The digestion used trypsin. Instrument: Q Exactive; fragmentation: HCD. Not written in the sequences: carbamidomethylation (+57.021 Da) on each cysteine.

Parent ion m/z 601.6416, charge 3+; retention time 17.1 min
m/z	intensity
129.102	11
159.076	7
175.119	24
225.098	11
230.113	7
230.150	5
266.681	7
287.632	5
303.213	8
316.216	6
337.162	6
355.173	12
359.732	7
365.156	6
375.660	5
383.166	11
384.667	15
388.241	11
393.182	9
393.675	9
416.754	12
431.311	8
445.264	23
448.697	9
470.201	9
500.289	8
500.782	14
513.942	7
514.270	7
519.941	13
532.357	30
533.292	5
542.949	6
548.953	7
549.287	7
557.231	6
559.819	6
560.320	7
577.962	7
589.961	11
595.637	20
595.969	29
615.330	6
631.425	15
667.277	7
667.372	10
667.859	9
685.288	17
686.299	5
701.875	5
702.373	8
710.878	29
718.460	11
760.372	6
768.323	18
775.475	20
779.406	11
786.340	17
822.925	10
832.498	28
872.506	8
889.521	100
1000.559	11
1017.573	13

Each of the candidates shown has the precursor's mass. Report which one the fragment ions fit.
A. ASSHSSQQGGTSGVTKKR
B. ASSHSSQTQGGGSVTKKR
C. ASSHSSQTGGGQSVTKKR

Pick B, ASSHSSQTQGGGSVTKKR. b and y ions matched to peaks: 19 for A, 28 for B and 22 for C.

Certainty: 99%
Fragment assignments: 159.08: b2 | 175.12: y1 | 225.10: int. SH | 230.11: int. QT | 230.15: int. TK | 266.68: y4 2+ | 303.21: y2 | 316.22: y5 2+ | 355.17: a4 | 359.73: y6 2+ | 365.16: b4-H2O | 383.17: b4 | 384.67: b8-H2O 2+ | 388.24: y7 2+ | 393.68: b8 2+ | 416.75: y8 2+ | 431.31: y3 | 445.26: y9 2+ | 448.70: b9-H2O 2+ | 470.20: b5 | 500.29: y10-H2O 2+ | 500.78: y10-NH3 2+ | 519.94: y15 3+ | 532.36: y4 | 548.95: y16 3+ | 549.29: y16 3+ isotope | 557.23: b6 | 559.82: y11 2+ | 560.32: y11 2+ isotope | 577.96: y17 3+ | 595.64: p-H2O 3+ | 595.97: p-NH3 3+ | 615.33: y12-NH3 2+ | 631.43: y5 | 667.28: b7-H2O | 667.37: y13 2+ | 685.29: b7 | 701.88: y14-H2O 2+ | 702.37: y14-NH3 2+ | 710.88: y14 2+ | 718.46: y6 | 768.32: b8-H2O | 775.48: y7 | 779.41: y15 2+ | 786.34: b8 | 822.93: y16 2+ | 832.50: y8 | 872.51: y9-NH3 | 889.52: y9 | 1000.56: y10-NH3 | 1017.57: y10